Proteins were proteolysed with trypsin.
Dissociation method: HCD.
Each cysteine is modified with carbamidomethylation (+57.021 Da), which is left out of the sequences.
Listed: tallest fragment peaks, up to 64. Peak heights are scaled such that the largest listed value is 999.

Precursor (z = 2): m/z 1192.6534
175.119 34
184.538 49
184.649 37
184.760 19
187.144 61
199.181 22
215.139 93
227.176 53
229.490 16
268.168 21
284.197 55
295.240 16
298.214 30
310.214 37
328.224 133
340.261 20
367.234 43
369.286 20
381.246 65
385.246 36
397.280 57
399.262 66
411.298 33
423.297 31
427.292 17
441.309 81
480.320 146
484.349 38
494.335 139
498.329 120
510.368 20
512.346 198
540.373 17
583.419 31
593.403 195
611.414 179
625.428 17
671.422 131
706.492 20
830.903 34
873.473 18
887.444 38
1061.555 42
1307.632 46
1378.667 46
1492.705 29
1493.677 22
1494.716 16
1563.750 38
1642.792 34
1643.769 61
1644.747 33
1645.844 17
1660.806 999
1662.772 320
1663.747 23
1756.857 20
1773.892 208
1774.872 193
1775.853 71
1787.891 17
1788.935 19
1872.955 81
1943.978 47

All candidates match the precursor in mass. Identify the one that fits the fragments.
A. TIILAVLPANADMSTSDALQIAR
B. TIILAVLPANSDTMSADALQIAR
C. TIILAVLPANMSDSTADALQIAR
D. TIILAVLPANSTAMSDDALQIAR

Option: A; peptide: TIILAVLPANADMSTSDALQIAR. Matched fragment ions of the b and y series: 19 for A, 16 for B, 16 for C and 16 for D.

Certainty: near certain, 99%
Interpreted peaks:
1660.81: y16
1773.89: y17
512.35: b5
593.40: b6-18
611.41: b6
494.34: b5-18
328.22: b3
671.42: y6
215.14: b2
441.31: b4
1872.96: y18
1643.77: y16-17
187.14: a2
397.28: internal-ILAV
284.20: internal-LAV
227.18: internal-II
1943.98: y19
1378.67: y13
1307.63: y12
1061.56: y10
1563.75: y15
484.35: a5
887.44: y17(2+)
310.21: b3-18
1642.79: y16-18
175.12: y1
830.90: y16(2+)
411.30: internal-IILA
423.30: b4-18
583.42: a6
298.21: internal-ILA
1492.71: y14
199.18: internal-II-28
706.49: b7-18
1756.86: y17-17
340.26: internal-IIL
873.47: y8